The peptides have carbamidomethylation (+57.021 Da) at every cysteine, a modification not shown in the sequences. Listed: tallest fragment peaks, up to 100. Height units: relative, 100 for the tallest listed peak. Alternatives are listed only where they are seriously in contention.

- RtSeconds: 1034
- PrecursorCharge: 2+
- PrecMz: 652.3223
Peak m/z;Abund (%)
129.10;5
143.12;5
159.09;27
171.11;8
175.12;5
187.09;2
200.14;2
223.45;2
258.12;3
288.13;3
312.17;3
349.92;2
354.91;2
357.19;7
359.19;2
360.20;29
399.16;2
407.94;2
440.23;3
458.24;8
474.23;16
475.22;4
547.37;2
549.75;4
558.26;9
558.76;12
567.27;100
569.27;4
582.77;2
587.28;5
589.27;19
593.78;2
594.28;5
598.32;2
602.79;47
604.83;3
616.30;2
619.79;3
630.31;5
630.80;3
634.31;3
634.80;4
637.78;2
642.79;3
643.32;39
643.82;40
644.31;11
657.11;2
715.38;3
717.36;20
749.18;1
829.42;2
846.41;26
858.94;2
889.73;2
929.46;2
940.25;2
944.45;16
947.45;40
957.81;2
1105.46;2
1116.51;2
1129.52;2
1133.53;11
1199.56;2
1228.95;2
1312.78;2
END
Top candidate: VAWTEKNDGQR (confidence 99%)
Mods: none
Monoisotopic mass: 1302.6317 Da
Mass error: -1.2 ppm
Backbone bonds with an ion: 9 of 10
Precursor neutral mass: 1302.630 Da
Order taken from the database: G9-Q10
Fragment annotation:
175.12 → y1 +R
360.20 → y3 +GQ
475.22 → y4 +D
589.27 → y5 +N
717.36 → y6 +K
359.19 → y6++
846.41 → y7 +E
947.45 → y8 +T
474.23 → y8++
1133.53 → y9 +W
567.27 → y9++
602.79 → y10++ +A
171.11 → b2 +VA
357.19 → b3 +W
458.24 → b4 +T
587.28 → b5 +E
715.38 → b6 +K
829.42 → b7 +N
944.45 → b8 +D
1129.52 → b10 +GQ
1116.51 → y9-NH3
558.26 → y9-H2O++
558.76 → y9-NH3++
593.78 → y10-H2O++
594.28 → y10-NH3++
440.23 → b4-H2O
569.27 → b5-H2O
143.12 → a2
643.32 → precursor-H2O++
643.82 → precursor-NH3++
258.12 → AW internal
288.13 → WT internal
159.09 → immonium W

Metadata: Recorded for this sample: run type: standard. Ions fragmented via HCD. Source: synthetic peptides.